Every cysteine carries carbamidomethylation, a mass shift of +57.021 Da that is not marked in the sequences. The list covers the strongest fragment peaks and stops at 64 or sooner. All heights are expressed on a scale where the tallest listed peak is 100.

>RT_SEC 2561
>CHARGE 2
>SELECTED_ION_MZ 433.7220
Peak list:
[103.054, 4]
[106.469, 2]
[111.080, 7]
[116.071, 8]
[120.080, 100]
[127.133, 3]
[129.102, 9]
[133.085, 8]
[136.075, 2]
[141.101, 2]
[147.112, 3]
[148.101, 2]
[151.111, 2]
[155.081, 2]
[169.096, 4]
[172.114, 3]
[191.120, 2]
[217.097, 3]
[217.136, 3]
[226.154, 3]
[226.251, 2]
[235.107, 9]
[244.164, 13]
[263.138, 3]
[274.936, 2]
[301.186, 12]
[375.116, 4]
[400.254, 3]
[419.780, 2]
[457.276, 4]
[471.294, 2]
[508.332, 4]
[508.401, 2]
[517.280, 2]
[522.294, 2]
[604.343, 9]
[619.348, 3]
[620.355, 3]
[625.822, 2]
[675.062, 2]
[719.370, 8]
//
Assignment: FDFGVGPK (confidence 99%)
Formula: C42H59N9O11
Error: -4.6 ppm
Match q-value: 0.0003
Organism: Homo sapiens
Neutral mass: 865.429 Da
Cleavage: one end was not made by the enzyme
Assignments: 120.080: imm F, 244.164: y2, 301.186: y3, 604.343: y6, 235.107: a2, 129.102: y1-H2O, 719.370: y7, 457.276: y5, 147.112: y1, 226.154: y2-H2O, 400.254: y4, 155.081: int GP

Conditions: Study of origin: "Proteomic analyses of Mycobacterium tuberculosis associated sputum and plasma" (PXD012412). Species in the dataset: Mycobacterium tuberculosis and Homo sapiens. Conditions of this sample: extract: FASP tryptic digest. The peptides come from proteins digested with trypsin. The spectra come from Q Exactive, and fragmentation was by HCD.